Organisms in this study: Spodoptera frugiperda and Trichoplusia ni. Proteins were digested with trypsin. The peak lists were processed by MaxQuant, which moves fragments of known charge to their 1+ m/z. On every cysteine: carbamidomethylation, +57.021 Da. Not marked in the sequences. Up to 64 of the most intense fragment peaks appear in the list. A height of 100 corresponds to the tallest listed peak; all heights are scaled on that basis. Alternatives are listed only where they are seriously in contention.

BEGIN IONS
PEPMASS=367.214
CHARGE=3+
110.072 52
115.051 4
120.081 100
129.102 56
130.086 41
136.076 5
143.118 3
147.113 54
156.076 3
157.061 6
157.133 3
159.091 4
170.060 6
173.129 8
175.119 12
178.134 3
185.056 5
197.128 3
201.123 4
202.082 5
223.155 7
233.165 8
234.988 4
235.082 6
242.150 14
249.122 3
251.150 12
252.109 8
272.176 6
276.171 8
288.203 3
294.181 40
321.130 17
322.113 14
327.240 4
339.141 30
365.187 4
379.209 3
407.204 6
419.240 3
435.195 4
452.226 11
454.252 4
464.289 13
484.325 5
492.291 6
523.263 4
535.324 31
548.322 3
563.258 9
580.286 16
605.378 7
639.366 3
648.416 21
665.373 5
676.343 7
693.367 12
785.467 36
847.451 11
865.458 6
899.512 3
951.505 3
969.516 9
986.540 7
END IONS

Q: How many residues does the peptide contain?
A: 10 amino acid residues.

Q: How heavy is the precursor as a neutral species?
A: It comes to 1098.620 Da, via (m/z − 1.00728) × 3.

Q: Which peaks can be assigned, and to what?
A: 110.072 = H immonium | 120.081 = F immonium | 129.102 = y1-18 | 130.086 = y1-17 | 147.113 = y1 | 173.129 = a2 | 201.123 = b2 | 202.082 = int SN | 223.155 = int HL-28 | 242.150 = int LAG | 251.150 = int HL | 252.109 = int NH | 276.171 = y2-18 | 294.181 = y2 | 321.130 = int SNH-18 | 339.141 = int SNH | 379.209 = int HLAG | 435.195 = b4-17 | 452.226 = b4 | 464.289 = y4 | 535.324 = y5 | 665.373 = a7 | 676.343 = b7-17 | 693.367 = b7 | 785.467 = y7 | 899.512 = y8 | 969.516 = y9-17 | 986.540 = y9

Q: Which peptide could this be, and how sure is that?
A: LSNHLAGLFK
Estimated probability: 0.99